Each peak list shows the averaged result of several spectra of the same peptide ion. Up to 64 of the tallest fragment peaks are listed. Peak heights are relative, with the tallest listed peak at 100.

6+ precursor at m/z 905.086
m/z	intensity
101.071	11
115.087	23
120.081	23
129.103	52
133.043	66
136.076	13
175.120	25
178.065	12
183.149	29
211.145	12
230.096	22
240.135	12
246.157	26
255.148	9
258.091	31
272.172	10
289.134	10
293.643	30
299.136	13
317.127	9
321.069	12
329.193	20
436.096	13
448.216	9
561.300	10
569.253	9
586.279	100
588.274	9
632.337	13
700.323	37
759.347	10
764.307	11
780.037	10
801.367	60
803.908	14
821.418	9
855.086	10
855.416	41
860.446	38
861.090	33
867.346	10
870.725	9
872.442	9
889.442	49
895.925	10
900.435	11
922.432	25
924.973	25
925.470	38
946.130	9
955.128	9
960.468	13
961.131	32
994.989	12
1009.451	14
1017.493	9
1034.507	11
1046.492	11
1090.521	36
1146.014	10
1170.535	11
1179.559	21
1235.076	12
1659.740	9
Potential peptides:
- ARLEC[Carbamidomethyl]EINTYRSLLESEDC[Carbamidomethyl]KLPSNPC[Carbamidomethyl]ATTNAC[Carbamidomethyl]EKPIGSC[Carbamidomethyl]VTNPC[Carbamidomethyl]GPR - probable
Modifications: carbamidomethylation on C5, carbamidomethylation on C19, carbamidomethylation on C26, carbamidomethylation on C32, carbamidomethylation on C39 and carbamidomethylation on C44; Elemental formula: C221H362N68O79S6; Calculated monoisotopic mass: 5424.4724 Da; Order not shown by the fragments: A1-E6, N8-L13, S16-D18, K20-L21, P22-N24, P25-C39, P43-C44
Peak annotations:
y1	175.12
y2	272.17
y3	329.19
y5	586.28
y5^2	293.64
y6	700.32
y7	801.37
y8	900.44
b6	759.35
b7	872.44
b13^2	803.91
b14^2	860.45
b15^2	924.97
b18^2	1090.52
b19^2	1170.54
b21^3	861.09
b24^3	960.47
y2-NH3	255.15
y5-NH3	569.25
b7-NH3	855.42
LP-CO internal	183.15
LP internal	211.15
PC[Carbamidomethyl]-CO internal	230.10
PC[Carbamidomethyl] internal	258.09
C[Carbamidomethyl]K internal	289.13
PSN internal	299.14
Imm-C(cam)	133.04
Imm-Y	136.08
b15^2 M+1	925.47

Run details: Sample: Homo sapiens. Note that fragmentation was by HCD.